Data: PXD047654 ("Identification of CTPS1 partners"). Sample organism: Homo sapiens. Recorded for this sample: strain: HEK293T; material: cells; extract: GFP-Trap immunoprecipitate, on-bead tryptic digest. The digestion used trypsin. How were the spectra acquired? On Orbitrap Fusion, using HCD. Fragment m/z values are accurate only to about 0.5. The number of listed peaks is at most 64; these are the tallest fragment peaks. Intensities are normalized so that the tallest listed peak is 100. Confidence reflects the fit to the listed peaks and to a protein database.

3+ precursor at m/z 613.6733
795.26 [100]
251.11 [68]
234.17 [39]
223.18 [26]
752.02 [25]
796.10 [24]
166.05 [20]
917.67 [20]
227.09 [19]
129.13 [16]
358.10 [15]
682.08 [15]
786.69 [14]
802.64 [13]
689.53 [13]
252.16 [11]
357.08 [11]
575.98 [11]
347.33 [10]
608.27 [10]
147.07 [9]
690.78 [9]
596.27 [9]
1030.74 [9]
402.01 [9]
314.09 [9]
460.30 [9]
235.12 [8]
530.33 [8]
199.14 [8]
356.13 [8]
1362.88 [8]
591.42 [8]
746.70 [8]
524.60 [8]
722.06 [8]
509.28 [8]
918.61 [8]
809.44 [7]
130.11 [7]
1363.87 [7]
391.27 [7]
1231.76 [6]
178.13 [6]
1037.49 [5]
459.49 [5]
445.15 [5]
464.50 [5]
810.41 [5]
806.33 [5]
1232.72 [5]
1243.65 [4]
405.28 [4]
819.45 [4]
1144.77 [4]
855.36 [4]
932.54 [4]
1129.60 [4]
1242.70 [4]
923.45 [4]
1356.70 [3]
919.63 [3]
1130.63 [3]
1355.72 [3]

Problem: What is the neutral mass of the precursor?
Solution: 1837.998 Da, obtained as 3 × (m/z − 1.00728).

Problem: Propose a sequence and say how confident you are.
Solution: LHPEMSNLDLTKILSK, probability 99%

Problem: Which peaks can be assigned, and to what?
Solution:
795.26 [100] y14(2+)
251.11 [68] b2
234.17 [39] y2
223.18 [26] a2
752.02 [25] unknown
796.10 [24] unknown
166.05 [20] unknown
917.67 [20] y8
227.09 [19] unknown
129.13 [16] y1-18
358.10 [15] unknown
682.08 [15] y12(2+)
786.69 [14] unknown
802.64 [13] y7
689.53 [13] y6
252.16 [11] unknown
357.08 [11] unknown
575.98 [11] b10(2+)
347.33 [10] y3
608.27 [10] b5
147.07 [9] y1
690.78 [9] unknown
596.27 [9] unknown
1030.74 [9] y9
402.01 [9] y7(2+)
314.09 [9] unknown
460.30 [9] y4
235.12 [8] unknown
530.33 [8] unknown
199.14 [8] unknown
356.13 [8] unknown
1362.88 [8] y12
591.42 [8] unknown
746.70 [8] y13(2+)
524.60 [8] unknown
722.06 [8] unknown
509.28 [8] unknown
918.61 [8] y8 M+1
809.44 [7] b7
130.11 [7] unknown
1363.87 [7] y12 M+1
391.27 [7] unknown
1231.76 [6] y11
178.13 [6] unknown
1037.49 [5] b9
459.49 [5] y8(2+)
445.15 [5] unknown
464.50 [5] unknown
810.41 [5] b7 M+1
806.33 [5] unknown
1232.72 [5] y11 M+1
1243.65 [4] unknown
405.28 [4] unknown
819.45 [4] unknown
1144.77 [4] y10
855.36 [4] unknown
932.54 [4] unknown
1129.60 [4] unknown
1242.70 [4] unknown
923.45 [4] unknown
1356.70 [3] unknown
919.63 [3] unknown
1130.63 [3] unknown
1355.72 [3] unknown